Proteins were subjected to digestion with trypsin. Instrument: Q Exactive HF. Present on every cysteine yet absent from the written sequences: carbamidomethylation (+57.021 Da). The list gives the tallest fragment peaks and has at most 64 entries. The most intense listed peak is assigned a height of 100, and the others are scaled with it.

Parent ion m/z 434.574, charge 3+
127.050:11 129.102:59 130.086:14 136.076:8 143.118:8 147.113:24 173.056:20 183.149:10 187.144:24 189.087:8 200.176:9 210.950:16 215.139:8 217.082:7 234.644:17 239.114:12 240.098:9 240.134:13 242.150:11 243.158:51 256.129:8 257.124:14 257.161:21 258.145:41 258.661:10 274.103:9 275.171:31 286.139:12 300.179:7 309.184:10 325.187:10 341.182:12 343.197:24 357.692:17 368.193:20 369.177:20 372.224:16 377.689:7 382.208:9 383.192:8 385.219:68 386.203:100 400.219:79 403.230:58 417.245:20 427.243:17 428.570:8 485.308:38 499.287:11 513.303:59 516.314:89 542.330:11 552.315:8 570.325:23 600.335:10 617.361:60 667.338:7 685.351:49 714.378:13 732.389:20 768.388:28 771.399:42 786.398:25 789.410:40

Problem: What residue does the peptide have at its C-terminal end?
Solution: K, that is, lysine.

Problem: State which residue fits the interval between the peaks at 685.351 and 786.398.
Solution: A difference of 101.047 is observed; it matches threonine (T), residue mass 101.048.

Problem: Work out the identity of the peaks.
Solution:
  129.102 y1-H2O
  130.086 y1-NH3
  147.113 y1
  173.056 int DG
  187.144 int TL-CO
  189.087 int DT-CO
  200.176 a2
  215.139 int TL
  217.082 int DT
  242.150 int LQ
  257.124 int QQ
  257.161 y2-H2O
  258.145 y2-NH3
  258.661 y4++
  274.103 int GDT
  275.171 y2
  286.139 int DGI
  300.179 y5-H2O++
  309.184 y5++
  325.187 b3-H2O
  343.197 b3
  357.692 y6-H2O++
  372.224 a4
  382.208 b4-H2O
  383.192 b4-NH3
  385.219 y3-H2O
  386.203 y3-NH3
  400.219 b4
  403.230 y3
  428.570 precursor-H2O+++
  485.308 a5
  499.287 y4-NH3
  513.303 b5
  516.314 y4
  542.330 a6
  552.315 b6-H2O
  570.325 b6
  600.335 y5-NH3
  617.361 y5
  667.338 b7-H2O
  685.351 b7
  714.378 y6-H2O
  732.389 y6
  768.388 b8-H2O
  771.399 y7-H2O
  786.398 b8
  789.410 y7

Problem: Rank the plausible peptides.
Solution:
- KVDGIGDTLQQK (prob. 0.99)

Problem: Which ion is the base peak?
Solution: mz=386.203; ion=y3-NH3; description=the last 3 residues (QQK), charge 1+ after loss of ammonia